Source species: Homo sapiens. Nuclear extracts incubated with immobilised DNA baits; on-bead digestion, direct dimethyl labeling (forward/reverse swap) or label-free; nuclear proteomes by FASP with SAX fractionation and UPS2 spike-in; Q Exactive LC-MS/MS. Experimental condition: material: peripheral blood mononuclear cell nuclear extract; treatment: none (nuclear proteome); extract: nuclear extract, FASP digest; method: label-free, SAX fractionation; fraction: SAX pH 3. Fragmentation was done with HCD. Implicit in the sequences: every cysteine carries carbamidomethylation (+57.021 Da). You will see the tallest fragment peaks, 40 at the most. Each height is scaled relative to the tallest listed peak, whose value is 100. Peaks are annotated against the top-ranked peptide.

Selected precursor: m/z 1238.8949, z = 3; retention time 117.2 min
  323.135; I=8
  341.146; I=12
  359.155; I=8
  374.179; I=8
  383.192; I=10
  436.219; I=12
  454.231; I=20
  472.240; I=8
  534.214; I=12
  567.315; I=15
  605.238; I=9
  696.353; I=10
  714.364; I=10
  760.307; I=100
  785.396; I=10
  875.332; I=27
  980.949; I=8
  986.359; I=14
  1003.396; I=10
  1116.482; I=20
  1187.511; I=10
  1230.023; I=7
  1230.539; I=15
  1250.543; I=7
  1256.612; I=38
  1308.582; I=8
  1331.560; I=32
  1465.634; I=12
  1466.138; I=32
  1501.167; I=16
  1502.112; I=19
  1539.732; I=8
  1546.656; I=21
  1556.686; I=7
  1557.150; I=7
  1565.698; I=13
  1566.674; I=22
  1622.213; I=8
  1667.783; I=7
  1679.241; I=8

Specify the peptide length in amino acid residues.
35 amino acid residues.

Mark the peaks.
341.146 [b4-H2O], 359.155 [b4], 374.179 [y3], 454.231 [b5-H2O], 472.240 [b5], 534.214 [y4], 567.315 [b6-H2O], 605.238 [internal PECFA], 696.353 [b7-H2O], 714.364 [b7], 760.307 [y6], 785.396 [b8], 875.332 [y7], 986.359 [y8-NH3], 1003.396 [y8], 1116.482 [y9], 1187.511 [y10], 1230.023 [y23++], 1256.612 [b12], 1331.560 [y12], 1465.634 [y27++], 1466.138 [y27++ isotope], 1501.167 [y28++], 1539.732 [b15], 1546.656 [y14], 1556.686 [y29-H2O++], 1557.150 [y29-NH3++], 1565.698 [y29++], 1622.213 [y30++], 1667.783 [b16]

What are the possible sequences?
EAASLLEAGEERPGEQSQGTQSQGSALQDPECFAH
ID confidence: firm, 99%

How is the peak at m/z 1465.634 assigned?
The ion y27++ accounts for m/z 1465.634: the last 27 residues (GEERPGEQSQGTQSQGSALQDPECFAH), charge 2+.

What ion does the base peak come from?
Ion: y6. m/z: 760.307. Corresponds to the last 6 residues (PECFAH), charge 1+.